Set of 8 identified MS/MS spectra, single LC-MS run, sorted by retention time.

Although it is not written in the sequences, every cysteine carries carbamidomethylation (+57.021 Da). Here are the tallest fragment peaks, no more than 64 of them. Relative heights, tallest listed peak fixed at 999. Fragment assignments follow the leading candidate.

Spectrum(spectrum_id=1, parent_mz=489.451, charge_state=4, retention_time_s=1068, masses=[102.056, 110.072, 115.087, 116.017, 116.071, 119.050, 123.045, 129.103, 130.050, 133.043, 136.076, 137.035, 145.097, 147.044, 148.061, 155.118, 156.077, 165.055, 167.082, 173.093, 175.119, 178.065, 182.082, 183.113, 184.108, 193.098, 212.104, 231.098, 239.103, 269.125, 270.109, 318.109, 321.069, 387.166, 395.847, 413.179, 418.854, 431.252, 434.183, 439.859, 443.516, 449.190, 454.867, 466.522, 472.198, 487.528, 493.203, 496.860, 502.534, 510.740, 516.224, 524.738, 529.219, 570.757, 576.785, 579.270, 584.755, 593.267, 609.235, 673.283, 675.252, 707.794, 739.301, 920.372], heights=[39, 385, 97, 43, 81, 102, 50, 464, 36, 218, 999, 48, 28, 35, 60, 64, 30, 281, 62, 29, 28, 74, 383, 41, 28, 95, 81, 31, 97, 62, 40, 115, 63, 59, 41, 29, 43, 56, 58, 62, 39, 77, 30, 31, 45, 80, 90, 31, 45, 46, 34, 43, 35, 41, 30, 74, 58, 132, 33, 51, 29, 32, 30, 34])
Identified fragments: 110.072 imm(H) | 133.043 imm(C(cam)) | 136.076 imm(Y) | 145.097 internal-AT-CO | 173.093 internal-AT | 182.082 y1 | 183.113 b2-NH3 | 184.108 internal-PN-CO | 212.104 internal-PN | 239.103 y2 | 269.125 internal-PNG | 321.069 internal-CC | 395.847 b10+++ | 449.190 b11+++ | 502.534 b12+++ | 516.224 b9-NH3++ | 524.738 b9++ | 584.755 b10-NH3++ | 593.267 b10++ | 673.283 b11++
Proposed peptide: KATCCRDGVHCCPNGY - 0.90

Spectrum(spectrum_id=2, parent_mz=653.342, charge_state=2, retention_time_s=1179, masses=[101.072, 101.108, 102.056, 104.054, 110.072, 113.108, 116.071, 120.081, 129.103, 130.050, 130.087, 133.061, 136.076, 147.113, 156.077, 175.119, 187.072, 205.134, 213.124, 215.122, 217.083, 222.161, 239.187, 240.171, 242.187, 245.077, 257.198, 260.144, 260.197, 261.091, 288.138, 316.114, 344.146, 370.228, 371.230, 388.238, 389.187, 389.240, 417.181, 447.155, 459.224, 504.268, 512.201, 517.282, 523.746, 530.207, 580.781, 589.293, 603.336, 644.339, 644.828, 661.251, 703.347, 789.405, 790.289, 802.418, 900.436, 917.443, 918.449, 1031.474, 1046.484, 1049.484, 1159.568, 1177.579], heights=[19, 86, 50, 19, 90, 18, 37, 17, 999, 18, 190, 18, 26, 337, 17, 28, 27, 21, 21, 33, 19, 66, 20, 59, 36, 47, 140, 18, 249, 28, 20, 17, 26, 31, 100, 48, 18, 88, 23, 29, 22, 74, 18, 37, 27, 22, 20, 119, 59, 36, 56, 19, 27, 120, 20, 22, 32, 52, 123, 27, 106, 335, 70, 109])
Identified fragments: 101.108 a1 | 102.056 imm(E) | 104.054 imm(M) | 129.103 y1-H2O | 130.087 y1-NH3 | 147.113 y1 | 187.072 internal-EG | 217.083 internal-DE-CO | 239.187 b2-H2O | 240.171 b2-NH3 | 242.187 y2-H2O | 245.077 internal-DE | 257.198 b2 | 260.144 internal-KM | 260.197 y2 | 261.091 internal-ME | 316.114 internal-EGE | 344.146 internal-EVD | 370.228 b3-H2O | 371.230 y3-H2O | 388.238 b3 | 389.187 internal-KME | 389.240 y3 | 447.155 internal-MEGE | 459.224 b8++ | 504.268 y4 | 517.282 b4 | 523.746 b9++ | 580.781 y10-NH3++ | 589.293 y10++ | 603.336 y5 | 644.339 precursor-H2O++ | 644.828 precursor-NH3++ | 703.347 b6 | 789.405 y7 | 802.418 b7 | 900.436 y8-H2O | 917.443 b8 | 918.449 y8 | 1031.474 y9-H2O | 1046.484 b9 | 1049.484 y9 | 1159.568 b10 | 1177.579 y10
Proposed peptide: KKMEGEVDELK - 0.99

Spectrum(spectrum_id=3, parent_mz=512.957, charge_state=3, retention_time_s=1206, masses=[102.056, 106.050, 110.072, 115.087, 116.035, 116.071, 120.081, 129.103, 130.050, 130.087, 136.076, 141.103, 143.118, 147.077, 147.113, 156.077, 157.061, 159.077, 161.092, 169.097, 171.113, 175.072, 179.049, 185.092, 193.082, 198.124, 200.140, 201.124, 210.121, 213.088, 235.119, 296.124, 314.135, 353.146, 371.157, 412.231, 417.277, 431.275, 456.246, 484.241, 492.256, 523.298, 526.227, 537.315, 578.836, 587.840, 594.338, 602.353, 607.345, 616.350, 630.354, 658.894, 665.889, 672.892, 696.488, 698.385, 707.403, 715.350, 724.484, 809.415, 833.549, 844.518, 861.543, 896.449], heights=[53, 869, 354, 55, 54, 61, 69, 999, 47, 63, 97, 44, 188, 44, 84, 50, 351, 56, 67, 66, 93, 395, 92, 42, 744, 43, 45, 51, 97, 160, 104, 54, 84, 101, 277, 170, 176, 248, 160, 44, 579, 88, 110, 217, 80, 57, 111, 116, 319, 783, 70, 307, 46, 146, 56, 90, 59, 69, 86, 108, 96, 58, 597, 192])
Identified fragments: 106.050 y1 | 110.072 imm(H) | 143.118 internal-GI-CO | 159.077 internal-TG | 171.113 internal-GI | 175.072 y2-H2O | 185.092 internal-PD-CO | 193.082 y2 | 201.124 internal-IS | 213.088 internal-PD | 235.119 internal-HP | 296.124 internal-PDT-H2O | 314.135 internal-PDT | 371.157 internal-PDTG | 431.275 b7++ | 484.241 internal-PDTGI | 537.315 b9++ | 578.836 b10-H2O++ | 587.840 b10++ | 607.345 b11-H2O++ | 616.350 b11++ | 672.892 b12++ | 696.488 a6 | 707.403 b13-H2O++ | 724.484 b6 | 833.549 a7 | 844.518 b7-NH3 | 861.543 b7
Proposed peptide: KVLRQVHPDTGISS - 0.99

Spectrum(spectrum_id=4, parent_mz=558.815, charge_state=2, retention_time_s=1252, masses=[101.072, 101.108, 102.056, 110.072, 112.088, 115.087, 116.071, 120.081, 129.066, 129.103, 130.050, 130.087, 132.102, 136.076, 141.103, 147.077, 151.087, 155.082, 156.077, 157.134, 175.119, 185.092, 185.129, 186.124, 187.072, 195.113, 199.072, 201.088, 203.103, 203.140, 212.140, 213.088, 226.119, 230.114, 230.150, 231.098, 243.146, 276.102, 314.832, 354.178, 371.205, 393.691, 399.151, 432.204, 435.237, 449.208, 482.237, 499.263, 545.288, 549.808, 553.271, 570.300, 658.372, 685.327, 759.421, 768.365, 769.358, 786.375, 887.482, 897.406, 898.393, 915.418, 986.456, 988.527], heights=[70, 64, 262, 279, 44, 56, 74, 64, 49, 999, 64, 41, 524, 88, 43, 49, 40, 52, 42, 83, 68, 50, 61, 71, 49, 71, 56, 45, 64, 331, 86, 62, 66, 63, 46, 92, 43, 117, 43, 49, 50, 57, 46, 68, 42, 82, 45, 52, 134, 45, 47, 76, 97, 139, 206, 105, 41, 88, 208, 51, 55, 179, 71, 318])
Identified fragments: 101.072 imm(Q) | 101.108 a1 | 112.088 imm(R-NH3) | 212.140 b2-H2O | 230.150 b2 | 276.102 y2 | 371.205 y6-H2O++ | 432.204 y3 | 435.237 y7-H2O++ | 545.288 y4 | 549.808 precursor-H2O++ | 658.372 y5 | 759.421 y6 | 887.482 y7 | 988.527 y8
Proposed peptide: KTQTIIRPC - 0.99
Looks chimeric with: KNQQADTEAL, 2+, precursor 559.28. Ions: 132.102 y1 | 203.140 y2 | 243.146 b2 | 499.263 b4 | 570.300 b5 | 685.327 b6 | 786.375 b7 | 915.418 b8 | 986.456 b9

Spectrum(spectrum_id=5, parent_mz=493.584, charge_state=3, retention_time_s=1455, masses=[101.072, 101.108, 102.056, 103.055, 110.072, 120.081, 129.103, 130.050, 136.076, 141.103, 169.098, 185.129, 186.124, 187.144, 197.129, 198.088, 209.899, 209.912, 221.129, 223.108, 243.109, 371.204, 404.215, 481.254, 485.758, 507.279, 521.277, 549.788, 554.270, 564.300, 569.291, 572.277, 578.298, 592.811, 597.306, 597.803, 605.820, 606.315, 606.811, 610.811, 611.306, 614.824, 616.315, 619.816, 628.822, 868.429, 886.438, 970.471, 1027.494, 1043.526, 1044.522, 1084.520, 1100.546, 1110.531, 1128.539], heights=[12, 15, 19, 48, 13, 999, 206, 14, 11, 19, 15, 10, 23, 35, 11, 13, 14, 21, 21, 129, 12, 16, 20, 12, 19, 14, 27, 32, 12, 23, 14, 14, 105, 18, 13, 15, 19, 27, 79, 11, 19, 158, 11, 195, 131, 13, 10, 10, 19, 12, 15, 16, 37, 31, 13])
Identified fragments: 101.108 a1 | 102.056 imm(E) | 120.081 imm(F) | 169.098 b2-NH3 | 186.124 b2 | 223.108 y2 | 243.109 internal-GGGA | 371.204 b5 | 485.758 b11++ | 521.277 b12++ | 549.788 b13++ | 554.270 b8-H2O | 569.291 b14-H2O++ | 572.277 b8 | 578.298 b14++ | 619.816 b15-H2O++ | 628.822 b15++
Proposed peptide: KGGGAGGSIREAGGTFG - 0.99

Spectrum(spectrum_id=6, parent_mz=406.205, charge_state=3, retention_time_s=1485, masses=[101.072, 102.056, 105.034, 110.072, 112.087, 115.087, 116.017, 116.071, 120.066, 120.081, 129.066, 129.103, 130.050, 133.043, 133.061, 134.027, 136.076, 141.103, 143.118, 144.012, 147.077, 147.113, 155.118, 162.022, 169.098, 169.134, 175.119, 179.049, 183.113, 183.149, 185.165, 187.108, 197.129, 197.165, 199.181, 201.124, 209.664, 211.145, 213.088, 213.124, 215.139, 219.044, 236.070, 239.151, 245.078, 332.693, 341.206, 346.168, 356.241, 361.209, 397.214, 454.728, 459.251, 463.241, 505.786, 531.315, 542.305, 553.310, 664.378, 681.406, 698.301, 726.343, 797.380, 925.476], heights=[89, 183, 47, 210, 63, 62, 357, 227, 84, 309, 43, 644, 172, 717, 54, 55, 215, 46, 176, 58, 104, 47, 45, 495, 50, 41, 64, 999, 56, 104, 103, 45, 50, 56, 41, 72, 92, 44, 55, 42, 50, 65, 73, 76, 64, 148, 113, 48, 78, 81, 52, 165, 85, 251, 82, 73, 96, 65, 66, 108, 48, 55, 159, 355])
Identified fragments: 102.056 imm(E) | 112.087 imm(R-NH3) | 133.043 imm(C(cam)) | 179.049 y1 | 183.113 b2-NH3 | 332.693 b6-NH3++ | 341.206 b6++ | 356.241 b3 | 397.214 b7-NH3++ | 454.728 b8-NH3++ | 463.241 b8++ | 664.378 b6-NH3 | 681.406 b6 | 925.476 b8
Proposed peptide: KARPLDEDLC - 0.90

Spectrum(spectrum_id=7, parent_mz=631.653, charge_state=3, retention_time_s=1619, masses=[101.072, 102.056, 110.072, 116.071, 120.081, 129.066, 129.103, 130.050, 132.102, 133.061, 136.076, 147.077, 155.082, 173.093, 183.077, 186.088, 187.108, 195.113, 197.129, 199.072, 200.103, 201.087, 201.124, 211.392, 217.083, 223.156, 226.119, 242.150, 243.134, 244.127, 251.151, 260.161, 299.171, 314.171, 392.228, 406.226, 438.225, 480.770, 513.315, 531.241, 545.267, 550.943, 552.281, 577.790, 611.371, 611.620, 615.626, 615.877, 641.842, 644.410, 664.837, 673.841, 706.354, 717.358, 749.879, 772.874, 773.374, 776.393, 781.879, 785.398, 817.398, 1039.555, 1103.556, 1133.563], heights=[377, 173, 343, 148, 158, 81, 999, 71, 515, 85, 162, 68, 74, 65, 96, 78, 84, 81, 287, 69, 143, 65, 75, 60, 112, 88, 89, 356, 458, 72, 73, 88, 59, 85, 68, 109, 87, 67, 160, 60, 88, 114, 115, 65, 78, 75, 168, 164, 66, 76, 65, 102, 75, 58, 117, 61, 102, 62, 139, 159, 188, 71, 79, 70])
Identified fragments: 101.072 imm(Q) | 102.056 imm(E) | 132.102 y1 | 242.150 y2-H2O | 243.134 y2-NH3 | 260.161 y2 | 314.171 y3-NH3 | 438.225 b7++ | 513.315 b4 | 552.281 b9++ | 664.837 b11-H2O++ | 673.841 b11++ | 717.358 b12++ | 772.874 b13-H2O++ | 773.374 y7-NH3 | 781.879 b13++ | 817.398 b14++ | 1039.555 b9-CH4SO | 1103.556 b9
Proposed peptide: KIRDQSM(+15.99)IDKDSEAQL - 0.99

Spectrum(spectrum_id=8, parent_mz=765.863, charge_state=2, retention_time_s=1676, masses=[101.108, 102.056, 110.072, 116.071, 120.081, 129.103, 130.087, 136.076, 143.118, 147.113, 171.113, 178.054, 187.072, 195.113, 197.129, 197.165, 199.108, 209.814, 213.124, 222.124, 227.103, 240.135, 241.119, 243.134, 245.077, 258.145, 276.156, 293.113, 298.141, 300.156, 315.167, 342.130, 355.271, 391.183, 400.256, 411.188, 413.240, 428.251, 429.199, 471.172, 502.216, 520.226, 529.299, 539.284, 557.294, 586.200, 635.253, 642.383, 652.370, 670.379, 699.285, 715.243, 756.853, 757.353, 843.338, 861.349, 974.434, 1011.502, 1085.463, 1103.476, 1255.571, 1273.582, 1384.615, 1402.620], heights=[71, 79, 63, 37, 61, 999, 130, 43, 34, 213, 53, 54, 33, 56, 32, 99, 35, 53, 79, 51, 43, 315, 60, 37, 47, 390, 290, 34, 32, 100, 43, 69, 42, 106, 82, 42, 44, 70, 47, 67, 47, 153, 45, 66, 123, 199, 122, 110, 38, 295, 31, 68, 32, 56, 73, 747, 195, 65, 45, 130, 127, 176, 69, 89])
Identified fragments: 101.108 a1 | 102.056 imm(E) | 129.103 y1-H2O | 130.087 y1-NH3 | 143.118 internal-GL-CO | 147.113 y1 | 171.113 internal-GL | 187.072 internal-EG | 199.108 internal-PE-CO | 227.103 internal-PE | 240.135 b2-H2O | 241.119 b2-NH3 | 243.134 internal-LE | 245.077 internal-ED | 258.145 b2 | 276.156 y2 | 298.141 b3-NH3 | 300.156 internal-EGL | 315.167 b3 | 342.130 internal-PED | 391.183 y3 | 400.256 a4 | 413.240 internal-GLEL | 428.251 b4 | 429.199 internal-EGLE | 471.172 internal-PEDE | 502.216 y4-H2O | 520.226 y4 | 529.299 a5 | 539.284 b5-H2O | 557.294 b5 | 586.200 internal-PEDED | 635.253 y5 | 642.383 a6 | 652.370 b6-H2O | 670.379 b6 | 715.243 internal-PEDEDE | 756.853 precursor-H2O++ | 757.353 precursor-NH3++ | 843.338 y7-H2O | 861.349 y7 | 974.434 y8 | 1011.502 b9 | 1085.463 y9-H2O | 1103.476 y9 | 1255.571 b11 | 1273.582 y11 | 1384.615 b12 | 1402.620 y12
Proposed peptide: KEGLELPEDEDEK - 0.99

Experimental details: Origin (species): Macrostomum lignano. Protease for the digest: Lys-N. Measured on Q Exactive (HCD).